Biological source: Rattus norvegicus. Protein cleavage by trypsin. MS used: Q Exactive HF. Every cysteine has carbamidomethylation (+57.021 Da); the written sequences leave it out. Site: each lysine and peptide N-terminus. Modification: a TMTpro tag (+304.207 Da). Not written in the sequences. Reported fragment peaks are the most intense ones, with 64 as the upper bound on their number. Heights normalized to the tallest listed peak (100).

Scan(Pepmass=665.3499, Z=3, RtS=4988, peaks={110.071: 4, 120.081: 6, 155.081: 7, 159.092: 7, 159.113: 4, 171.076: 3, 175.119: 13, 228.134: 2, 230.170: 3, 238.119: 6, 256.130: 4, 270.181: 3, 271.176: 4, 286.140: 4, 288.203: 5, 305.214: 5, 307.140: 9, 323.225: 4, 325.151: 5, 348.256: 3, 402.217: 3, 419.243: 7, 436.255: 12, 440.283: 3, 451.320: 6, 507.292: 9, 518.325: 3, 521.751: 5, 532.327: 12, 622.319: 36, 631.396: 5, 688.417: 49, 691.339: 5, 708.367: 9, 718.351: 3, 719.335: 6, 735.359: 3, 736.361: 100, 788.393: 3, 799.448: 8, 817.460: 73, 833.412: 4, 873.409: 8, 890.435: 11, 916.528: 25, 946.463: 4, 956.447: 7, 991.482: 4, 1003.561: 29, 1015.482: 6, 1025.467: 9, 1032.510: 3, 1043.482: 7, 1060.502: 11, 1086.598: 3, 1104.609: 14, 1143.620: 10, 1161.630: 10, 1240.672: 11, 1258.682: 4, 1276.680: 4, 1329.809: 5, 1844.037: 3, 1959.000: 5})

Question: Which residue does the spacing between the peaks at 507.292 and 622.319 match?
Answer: Delta = 115.027; match: aspartate (D) (residue mass 115.027).

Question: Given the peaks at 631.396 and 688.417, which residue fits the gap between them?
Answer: Observed difference: 57.021. Matching residue: glycine (G). Residue mass: 57.021.

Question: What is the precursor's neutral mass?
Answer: 1993.028 Da, which is the difference m/z − 1.00728 multiplied by 3.

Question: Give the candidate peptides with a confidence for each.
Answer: {"MADNPGTSVEGVLMLR": 0.99}

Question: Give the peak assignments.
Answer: 155.081 -> PG internal | 175.119 -> y1 | 238.119 -> PGT-H2O internal | 256.130 -> PGT internal | 270.181 -> GVL internal | 271.176 -> y2-NH3 | 286.140 -> VEG internal | 288.203 -> y2 | 305.214 -> tag ion | 402.217 -> y3-NH3 | 419.243 -> y3 | 436.255 -> b1 | 507.292 -> b2 | 532.327 -> y4 | 622.319 -> b3 | 631.396 -> y5 | 688.417 -> y6 | 708.367 -> a4 | 718.351 -> b4-H2O | 719.335 -> b4-NH3 | 736.361 -> b4 | 799.448 -> y7-H2O | 817.460 -> y7 | 833.412 -> b5 | 873.409 -> b6-NH3 | 890.435 -> b6 | 916.528 -> y8 | 991.482 -> b7 | 1003.561 -> y9 | 1060.502 -> b8-H2O | 1086.598 -> y10-H2O | 1104.609 -> y10 | 1143.620 -> y11-H2O | 1161.630 -> y11 | 1240.672 -> y12-H2O | 1258.682 -> y12

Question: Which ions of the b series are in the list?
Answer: b1, b2, b3, b4, b5, b6 and b7.

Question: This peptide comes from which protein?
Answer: Synaptotagmin-like protein 5 (Sytl5, Q812E4), residues 730 to 745.

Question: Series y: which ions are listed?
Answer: y1, y2, y3, y4, y5, y6, y7, y8, y9, y10, y11 and y12.